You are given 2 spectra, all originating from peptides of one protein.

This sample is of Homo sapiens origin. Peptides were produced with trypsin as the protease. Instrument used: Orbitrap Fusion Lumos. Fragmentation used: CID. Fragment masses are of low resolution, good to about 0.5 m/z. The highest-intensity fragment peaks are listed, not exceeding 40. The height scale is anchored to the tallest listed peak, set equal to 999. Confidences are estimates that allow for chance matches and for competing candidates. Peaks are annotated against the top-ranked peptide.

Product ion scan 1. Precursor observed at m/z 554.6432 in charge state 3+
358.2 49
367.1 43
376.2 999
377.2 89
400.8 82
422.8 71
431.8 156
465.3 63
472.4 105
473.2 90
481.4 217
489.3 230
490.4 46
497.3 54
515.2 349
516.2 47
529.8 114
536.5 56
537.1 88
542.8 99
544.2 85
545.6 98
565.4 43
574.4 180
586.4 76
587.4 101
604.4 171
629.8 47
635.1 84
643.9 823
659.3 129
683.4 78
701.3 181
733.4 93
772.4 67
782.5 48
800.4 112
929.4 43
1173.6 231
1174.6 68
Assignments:
ion	m/z
y_1 +K(tmt)	376.2
y_2 +L	489.3
y_3 +D	604.4
y_4 +E	733.4
y_4^2	367.1
y_5^2 +E	431.8
y_6^2 +V	481.4
y_8^2 +SV	574.4
b_5	515.2
b_7 +SV	701.3
b_8 +V	800.4
b_8^2	400.8
b_9 +E	929.4
b_9^2	465.3
b_10^2 +E	529.8
b_11 +D	1173.6
b_11^2	587.4
b_12^2 +L	643.9
y_1-H2O	358.2
y_3-H2O	586.4
y_8-H2O^2	565.4
b_5-H2O	497.3
b_7-H2O	683.4
b_8-H2O	782.5
b_12-H2O^2	635.1
y_6-H2O^2 or y_2-NH3	472.4
y_1 isotope	377.2
y_2 isotope	490.4
b_5 isotope	516.2
b_11 isotope	1174.6
Plausible peptides:
#1 TQTAISVVEEDLK(tmt), 0.99

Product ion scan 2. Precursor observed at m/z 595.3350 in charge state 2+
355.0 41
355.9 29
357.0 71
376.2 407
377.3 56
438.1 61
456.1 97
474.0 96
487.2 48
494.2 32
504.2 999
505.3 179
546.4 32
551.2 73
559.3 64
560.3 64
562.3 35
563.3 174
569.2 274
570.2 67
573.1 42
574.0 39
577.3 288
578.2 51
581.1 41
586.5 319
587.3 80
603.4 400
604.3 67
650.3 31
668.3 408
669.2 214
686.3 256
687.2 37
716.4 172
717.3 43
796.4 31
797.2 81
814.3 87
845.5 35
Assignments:
ion	m/z
y_1 +K(tmt)	376.2
y_2 +Q	504.2
y_3 +V	603.4
y_4 +L	716.4
y_5 +E	845.5
b_6	686.3
b_7 +Q	814.3
y_2-NH3	487.2
b_4-H2O	456.1
b_5-H2O	569.2
b_6-H2O	668.3
b_7-H2O	796.4
b_7-NH3	797.2
b_4 or y_6^2	474.0
precursor-H2O^2	586.5
y_1 isotope	377.3
y_2 isotope	505.3
y_3 isotope	604.3
b_6-H2O isotope	669.2
b_6 isotope	687.2
y_4 isotope	717.3
Plausible peptides:
#1 ENTELVQK(tmt), 0.99

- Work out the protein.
  Transport and Golgi organization protein 1 homolog (MIA3, Q5JRA6).